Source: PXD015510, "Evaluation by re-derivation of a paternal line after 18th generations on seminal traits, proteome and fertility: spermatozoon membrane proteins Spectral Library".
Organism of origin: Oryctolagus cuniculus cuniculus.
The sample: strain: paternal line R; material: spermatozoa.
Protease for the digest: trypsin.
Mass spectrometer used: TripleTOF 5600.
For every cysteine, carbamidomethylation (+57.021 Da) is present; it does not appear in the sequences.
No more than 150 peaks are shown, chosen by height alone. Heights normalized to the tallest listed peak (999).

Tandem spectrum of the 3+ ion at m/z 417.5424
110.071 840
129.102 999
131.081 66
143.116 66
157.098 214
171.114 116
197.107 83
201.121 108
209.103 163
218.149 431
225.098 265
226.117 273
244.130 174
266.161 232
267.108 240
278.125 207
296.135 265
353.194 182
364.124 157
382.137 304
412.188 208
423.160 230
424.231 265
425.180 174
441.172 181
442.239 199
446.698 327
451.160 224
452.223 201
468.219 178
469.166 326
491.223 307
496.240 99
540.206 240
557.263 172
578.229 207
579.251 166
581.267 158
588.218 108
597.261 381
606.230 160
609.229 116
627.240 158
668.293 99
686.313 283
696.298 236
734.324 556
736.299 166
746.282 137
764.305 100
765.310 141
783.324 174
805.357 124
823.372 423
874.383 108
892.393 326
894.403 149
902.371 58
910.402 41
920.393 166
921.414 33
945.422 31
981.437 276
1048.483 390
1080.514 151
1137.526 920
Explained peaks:
110.071  immonium H
143.116  a2
171.114  b2
201.121  y2-NH3
218.149  y2
226.117  int GVS-H2O
244.130  int GVS
278.125  int SAH-H2O
296.135  int SAH
353.194  int SHK
364.124  int HED-H2O
382.137  int HED
412.188  y7^2+
424.231  y4-H2O
425.180  int SAHE
442.239  y4
468.219  int DSHK
469.166  int HEDS
491.223  y9^2+
557.263  y5
668.293  y6-H2O
686.313  y6
805.357  y7-H2O
823.372  y7
894.403  y8
981.437  y9
1080.514  y10
1137.526  y11
Suggested sequence: IGVSAHEDSHKA
How sure: 99%
Modified residues: none
Molecular formula: C52H83N17O19
Calculated mass: 1249.6051 Da
Mass error: +0.2 ppm
Backbone bonds with an ion: 9 of 11
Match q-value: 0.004
Protein's organism: Oryctolagus cuniculus
Observed mass: 1249.605 Da